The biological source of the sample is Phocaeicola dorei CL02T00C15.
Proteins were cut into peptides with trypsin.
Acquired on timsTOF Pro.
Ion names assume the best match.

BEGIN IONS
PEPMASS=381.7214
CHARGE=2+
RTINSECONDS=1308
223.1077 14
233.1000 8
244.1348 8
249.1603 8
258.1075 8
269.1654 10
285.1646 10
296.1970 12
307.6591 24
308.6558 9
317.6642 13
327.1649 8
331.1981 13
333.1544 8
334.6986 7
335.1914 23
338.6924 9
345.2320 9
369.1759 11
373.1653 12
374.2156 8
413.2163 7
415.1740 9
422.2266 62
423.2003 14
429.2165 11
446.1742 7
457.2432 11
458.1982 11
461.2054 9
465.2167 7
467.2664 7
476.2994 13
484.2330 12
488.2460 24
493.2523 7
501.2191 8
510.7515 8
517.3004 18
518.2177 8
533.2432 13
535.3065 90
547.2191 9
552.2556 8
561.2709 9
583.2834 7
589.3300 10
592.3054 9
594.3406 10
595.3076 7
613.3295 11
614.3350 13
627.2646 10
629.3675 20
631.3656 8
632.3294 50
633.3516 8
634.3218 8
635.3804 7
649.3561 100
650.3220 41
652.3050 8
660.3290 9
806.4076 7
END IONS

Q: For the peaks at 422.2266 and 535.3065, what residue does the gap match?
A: For a gap of 113.0799, the match is leucine or isoleucine (L/I), with residue mass 113.0841.

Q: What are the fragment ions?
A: 335.1914 = y(3) +STK, 422.2266 = y(4) +S, 535.3065 = y(5) +I, 649.3561 = y(6) +N, 517.3004 = y(5)-H2O, 632.3294 = y(6)-NH3

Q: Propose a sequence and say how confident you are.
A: {"LNISSTK": "98%"}

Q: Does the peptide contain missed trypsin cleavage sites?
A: No missed cleavages.

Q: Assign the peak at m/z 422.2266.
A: mz=422.2266; ion=y(4); description=the last 4 residues (SSTK), charge 1+

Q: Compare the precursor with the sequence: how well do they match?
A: m/z calculated: 381.7214. Resulting error: -0.1 ppm.

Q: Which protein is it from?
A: 3-oxoacyl-[acyl-carrier-protein] synthase 2 (fabF, A0A5C6KU96), residues 333 to 339.